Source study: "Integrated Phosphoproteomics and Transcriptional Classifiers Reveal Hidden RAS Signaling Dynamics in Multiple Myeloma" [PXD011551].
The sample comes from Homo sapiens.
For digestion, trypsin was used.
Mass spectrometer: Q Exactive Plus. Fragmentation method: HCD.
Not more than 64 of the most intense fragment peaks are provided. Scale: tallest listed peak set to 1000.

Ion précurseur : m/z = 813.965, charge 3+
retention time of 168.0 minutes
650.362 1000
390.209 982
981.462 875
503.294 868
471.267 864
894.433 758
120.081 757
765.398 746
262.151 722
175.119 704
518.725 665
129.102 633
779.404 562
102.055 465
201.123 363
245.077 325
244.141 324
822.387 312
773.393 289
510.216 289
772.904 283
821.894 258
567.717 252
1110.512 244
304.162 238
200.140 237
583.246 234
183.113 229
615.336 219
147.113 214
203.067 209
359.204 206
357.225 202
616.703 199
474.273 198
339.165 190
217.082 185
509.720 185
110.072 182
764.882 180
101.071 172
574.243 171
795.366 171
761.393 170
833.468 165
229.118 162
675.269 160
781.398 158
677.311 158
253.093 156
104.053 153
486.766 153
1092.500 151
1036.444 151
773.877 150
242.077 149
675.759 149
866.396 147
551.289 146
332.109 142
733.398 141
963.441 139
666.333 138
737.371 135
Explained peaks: {"101.071": "imm Q", "102.055": "imm E", "120.081": "imm F", "175.119": "y1", "203.067": "SD internal", "217.082": "ES internal", "244.141": "b2", "245.077": "DE internal", "262.151": "y2", "332.109": "DES internal", "357.225": "b3", "390.209": "y3", "471.267": "b4", "503.294": "y4", "616.703": "b11-H3PO4++", "650.362": "y5", "761.393": "y6-H2O", "779.404": "y6", "894.433": "y7", "981.462": "y8", "1092.500": "y9-H2O", "1110.512": "y9"}
Candidate peptides:
* SRINS[+79.9663]S[+79.9663]GES[+79.9663]GDESDEFLQSR (confidence 90%)
PTMs: phosphorylation on S5, phosphorylation on S6 and phosphorylation on S9
Elemental formula: C87H141N28O48P3
Monoisotopic mass: 2438.8666 Da
Share of listed intensity explained: 53%
Backbone bonds with an ion: 12 of 19
Protein: Eukaryotic translation initiation factor 5B (EIF5B, O60841)
Protein's organism: Homo sapiens
Measured neutral mass: 2438.873 Da
Order not fixed by the main ion series: S1-R2, S5-D11